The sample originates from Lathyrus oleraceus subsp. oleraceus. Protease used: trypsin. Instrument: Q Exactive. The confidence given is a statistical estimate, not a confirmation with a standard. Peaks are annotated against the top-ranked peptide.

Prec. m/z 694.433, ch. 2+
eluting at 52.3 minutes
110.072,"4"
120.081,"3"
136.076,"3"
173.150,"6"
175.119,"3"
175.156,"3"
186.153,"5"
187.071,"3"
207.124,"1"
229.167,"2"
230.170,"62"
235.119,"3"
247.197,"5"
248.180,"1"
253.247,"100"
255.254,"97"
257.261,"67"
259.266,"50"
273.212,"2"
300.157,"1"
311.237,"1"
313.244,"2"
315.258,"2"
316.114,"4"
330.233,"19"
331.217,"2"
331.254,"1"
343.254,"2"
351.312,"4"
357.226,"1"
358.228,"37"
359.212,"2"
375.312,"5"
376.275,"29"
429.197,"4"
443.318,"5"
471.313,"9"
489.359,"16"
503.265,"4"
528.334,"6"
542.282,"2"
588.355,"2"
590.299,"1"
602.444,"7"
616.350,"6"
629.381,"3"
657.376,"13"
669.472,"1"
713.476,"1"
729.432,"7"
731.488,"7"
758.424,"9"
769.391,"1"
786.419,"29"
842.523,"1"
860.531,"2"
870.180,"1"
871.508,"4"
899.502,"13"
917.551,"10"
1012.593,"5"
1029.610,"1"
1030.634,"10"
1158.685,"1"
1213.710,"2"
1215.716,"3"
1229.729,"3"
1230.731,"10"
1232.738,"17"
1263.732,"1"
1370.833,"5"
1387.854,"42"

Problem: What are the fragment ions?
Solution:
* 230.170 = intact tag
* 1387.854 = precursor
* 358.228 = b1
* 786.419 = b5
* 376.275 = y1
* 330.233 = a1
* 489.359 = y2
* 657.376 = b4
* 899.502 = b6
* 917.551 = y6
* 1030.634 = y7
* 758.424 = a5
* 471.313 = b2
* 602.444 = y3
* 731.488 = y4
* 528.334 = b3
* 1012.593 = b7
* 443.318 = a2
* 429.197 = internal-LGEE
* 316.114 = internal-GEE
* 871.508 = a6
* 629.381 = a4
* 860.531 = y5
* 300.157 = internal-LGE
* 842.523 = y5-H2O
* 713.476 = y4-H2O
* 769.391 = b5-NH3

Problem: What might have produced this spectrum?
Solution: [TMT6plex]-QLGEEILK[TMT6plex]
Chance of being right: 0.99

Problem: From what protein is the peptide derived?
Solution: 3-isopropylmalate dehydrogenase (KIW84_058357, A0A9D5AM99, Pisum sativum), residues 389 to 396.

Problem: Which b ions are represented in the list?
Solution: b1, b2, b3, b4, b5, b6 and b7.

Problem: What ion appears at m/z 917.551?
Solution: The peak at m/z 917.551 comes from y6, that is, the last 6 residues (GEEILK), charge 1+.

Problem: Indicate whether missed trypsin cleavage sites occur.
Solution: None.